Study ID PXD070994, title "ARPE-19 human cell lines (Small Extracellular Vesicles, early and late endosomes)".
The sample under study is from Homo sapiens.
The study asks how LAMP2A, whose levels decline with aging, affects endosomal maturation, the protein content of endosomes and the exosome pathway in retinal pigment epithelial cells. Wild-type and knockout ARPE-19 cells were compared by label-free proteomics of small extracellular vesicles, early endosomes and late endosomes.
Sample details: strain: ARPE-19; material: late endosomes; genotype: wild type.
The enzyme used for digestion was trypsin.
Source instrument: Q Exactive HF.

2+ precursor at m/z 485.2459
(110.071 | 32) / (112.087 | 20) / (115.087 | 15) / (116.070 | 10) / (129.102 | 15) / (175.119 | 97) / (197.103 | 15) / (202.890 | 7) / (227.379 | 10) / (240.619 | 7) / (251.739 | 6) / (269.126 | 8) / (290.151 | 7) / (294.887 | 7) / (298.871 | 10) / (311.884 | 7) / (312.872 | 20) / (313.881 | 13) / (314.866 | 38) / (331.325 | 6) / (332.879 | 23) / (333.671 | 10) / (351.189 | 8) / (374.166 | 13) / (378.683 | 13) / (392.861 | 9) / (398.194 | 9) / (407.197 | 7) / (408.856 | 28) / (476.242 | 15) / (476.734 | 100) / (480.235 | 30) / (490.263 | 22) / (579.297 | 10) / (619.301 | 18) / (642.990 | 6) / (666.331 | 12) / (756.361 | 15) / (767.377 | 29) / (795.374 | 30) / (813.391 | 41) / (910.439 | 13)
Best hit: RGHEVSER - confident
Mods: none | Calculated mass: 968.4788 Da | Precursor mass error: -1.6 ppm | Share of listed intensity explained: 69% | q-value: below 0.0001 | From protein: Inositol 1,4,5-trisphosphate-gated calcium channel ITPR3 (ITPR3, Q14573) | Protein positions: 1850-1857 | Observed mass: 968.477 Da
Fragment annotation:
(110.071 | 32) imm(H) / (112.087 | 20) imm(R-NH3) / (115.087 | 15) n/a / (116.070 | 10) n/a / (129.102 | 15) n/a / (175.119 | 97) y1 / (197.103 | 15) b2-NH3 / (202.890 | 7) n/a / (227.379 | 10) n/a / (240.619 | 7) b4^2 / (251.739 | 6) n/a / (269.126 | 8) n/a / (290.151 | 7) b5^2 / (294.887 | 7) n/a / (298.871 | 10) n/a / (311.884 | 7) n/a / (312.872 | 20) n/a / (313.881 | 13) n/a / (314.866 | 38) n/a / (331.325 | 6) n/a / (332.879 | 23) n/a / (333.671 | 10) b6^2 / (351.189 | 8) b3 / (374.166 | 13) y3-NH3 / (378.683 | 13) y6^2 / (392.861 | 9) n/a / (398.194 | 9) b7^2 / (407.197 | 7) y7^2 / (408.856 | 28) n/a / (476.242 | 15) prec-H2O^2 / (476.734 | 100) prec-NH3^2 / (480.235 | 30) b4 / (490.263 | 22) y4 / (579.297 | 10) b5 / (619.301 | 18) y5 / (642.990 | 6) n/a / (666.331 | 12) b6 / (756.361 | 15) y6 / (767.377 | 29) a7 / (795.374 | 30) b7 / (813.391 | 41) y7 / (910.439 | 13) n/a